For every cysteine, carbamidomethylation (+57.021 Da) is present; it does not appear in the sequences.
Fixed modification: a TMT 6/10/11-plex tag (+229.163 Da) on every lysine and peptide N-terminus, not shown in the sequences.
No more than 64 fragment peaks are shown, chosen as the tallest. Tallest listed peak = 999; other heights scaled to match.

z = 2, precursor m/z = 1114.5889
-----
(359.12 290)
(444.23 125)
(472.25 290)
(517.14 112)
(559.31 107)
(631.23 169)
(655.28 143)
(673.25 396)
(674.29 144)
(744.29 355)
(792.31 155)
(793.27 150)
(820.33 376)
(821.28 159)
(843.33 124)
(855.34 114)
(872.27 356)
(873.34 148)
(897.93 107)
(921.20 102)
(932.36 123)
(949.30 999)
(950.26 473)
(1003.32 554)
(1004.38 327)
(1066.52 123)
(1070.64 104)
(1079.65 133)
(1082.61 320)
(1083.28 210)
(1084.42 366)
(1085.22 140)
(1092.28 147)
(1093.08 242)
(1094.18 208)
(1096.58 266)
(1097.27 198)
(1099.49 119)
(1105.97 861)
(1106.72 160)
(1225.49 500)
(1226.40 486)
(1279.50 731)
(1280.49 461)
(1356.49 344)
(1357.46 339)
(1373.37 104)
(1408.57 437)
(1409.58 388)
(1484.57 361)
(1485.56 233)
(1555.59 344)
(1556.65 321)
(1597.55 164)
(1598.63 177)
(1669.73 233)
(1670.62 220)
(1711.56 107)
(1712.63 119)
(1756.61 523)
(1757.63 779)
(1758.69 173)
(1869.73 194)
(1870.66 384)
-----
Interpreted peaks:
y5: 517.14
y6: 631.23
y7: 744.29
y8: 872.27
y9: 1003.32
y11: 1279.50
y12: 1408.57
y13: 1555.59
y14: 1669.73
y15: 1756.61
y16: 1869.73
b1: 359.12
b2: 472.25
b3: 559.31
b4: 673.25
b5: 820.33
b6: 949.30
b8: 1225.49
b9: 1356.49
b10: 1484.57
b11: 1597.55
b12: 1711.56
y8-NH3: 855.34
y10-NH3: 1099.49
b4-H2O: 655.28
b6-NH3: 932.36
a2: 444.23
a5: 792.31
a7: 1084.42
b4+i: 674.29
b5+i: 821.28
y8+i: 873.34
b6+i: 950.26
y9+i: 1004.38
b8+i: 1226.40
y11+i: 1280.49
b9+i: 1357.46
y12+i: 1409.58
b10+i: 1485.56
y13+i: 1556.65
b11+i: 1598.63
y14+i: 1670.62
b12+i: 1712.63
Match: EISNFEYLMQLNTIAGR, 99%
Formula: C96[13C]4H159N24[15N]O30S | Bonds covered: 11 of 16 | From protein: Neurobeachin-like protein 2 (NBEAL2, Q6ZNJ1) | Species: Homo sapiens | Precursor neutral mass: 2227.163 Da

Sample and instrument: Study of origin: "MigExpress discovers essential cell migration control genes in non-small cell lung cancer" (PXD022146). Species sampled: Homo sapiens. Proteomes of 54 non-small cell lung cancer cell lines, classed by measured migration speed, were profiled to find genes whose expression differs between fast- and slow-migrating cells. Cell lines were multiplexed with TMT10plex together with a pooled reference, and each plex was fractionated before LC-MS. Urea lysis, in-solution tryptic digestion, SepPAK cleanup, TMT10plex labelling, trimodal mixed-mode fractionation into 32 fractions; DDA multi-notch MS3 on Orbitrap Fusion Lumos, 1 h gradient per fraction. Experimental condition: material: cultured cells (cell lysate); medium: RPMI with 10% FBS. The sample was digested using trypsin. Recorded with CID fragmentation (instrument: Orbitrap Fusion Lumos). The fragment scans are low resolution (about ±0.5 m/z).